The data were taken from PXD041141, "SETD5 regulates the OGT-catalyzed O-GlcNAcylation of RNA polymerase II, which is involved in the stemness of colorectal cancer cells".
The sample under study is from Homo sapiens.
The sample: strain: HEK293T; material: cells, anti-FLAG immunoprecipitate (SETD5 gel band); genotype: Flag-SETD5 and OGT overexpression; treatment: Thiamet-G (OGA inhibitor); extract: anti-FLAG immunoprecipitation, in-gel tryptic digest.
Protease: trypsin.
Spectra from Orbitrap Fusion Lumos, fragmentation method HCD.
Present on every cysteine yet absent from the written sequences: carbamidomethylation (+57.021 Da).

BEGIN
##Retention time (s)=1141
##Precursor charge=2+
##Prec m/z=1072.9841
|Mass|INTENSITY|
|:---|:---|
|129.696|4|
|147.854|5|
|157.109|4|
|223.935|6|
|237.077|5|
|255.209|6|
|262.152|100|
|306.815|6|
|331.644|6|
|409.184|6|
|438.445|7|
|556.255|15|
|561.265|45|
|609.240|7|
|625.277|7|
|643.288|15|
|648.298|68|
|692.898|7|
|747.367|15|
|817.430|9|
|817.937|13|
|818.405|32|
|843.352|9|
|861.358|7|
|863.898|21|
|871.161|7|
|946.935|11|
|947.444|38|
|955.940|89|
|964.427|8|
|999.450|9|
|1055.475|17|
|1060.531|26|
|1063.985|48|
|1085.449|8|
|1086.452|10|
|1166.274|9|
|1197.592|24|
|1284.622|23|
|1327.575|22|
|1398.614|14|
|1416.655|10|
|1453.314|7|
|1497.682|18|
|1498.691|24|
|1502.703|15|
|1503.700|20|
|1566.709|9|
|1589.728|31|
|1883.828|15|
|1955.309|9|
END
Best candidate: FSPSHSSMSHLEAVSPSDSR
ID confidence: 99%
Calculated monoisotopic mass: 2143.9593 Da
Precursor mass error: -2.6 ppm
Share of listed intensity explained: 84%
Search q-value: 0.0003
Species: Homo sapiens
Assignments: 262.152 -> y2 | 561.265 -> y5 | 648.298 -> y6 | 747.367 -> y7 | 818.405 -> y8 | 947.444 -> y9 | 1060.531 -> y10 | 1197.592 -> y11 | 1284.622 -> y12 | 1502.703 -> y14 | 1589.728 -> y15 | 863.898 -> y16++ | 955.940 -> y18++ | 999.450 -> y19++ | 556.255 -> b5 | 643.288 -> b6 | 861.358 -> b8 | 1085.449 -> b10 | 1327.575 -> b12 | 1398.614 -> b13 | 1497.682 -> b14 | 1883.828 -> b18 | 157.109 -> y1-H2O | 946.935 -> y18-H2O++ | 625.277 -> b6-H2O | 843.352 -> b8-H2O | 1566.709 -> b15-H2O | 1063.985 -> p-H2O++ | 409.184 -> int SPSH | 1086.452 -> b10 isotope | 1498.691 -> b14 isotope | 1503.700 -> y14 isotope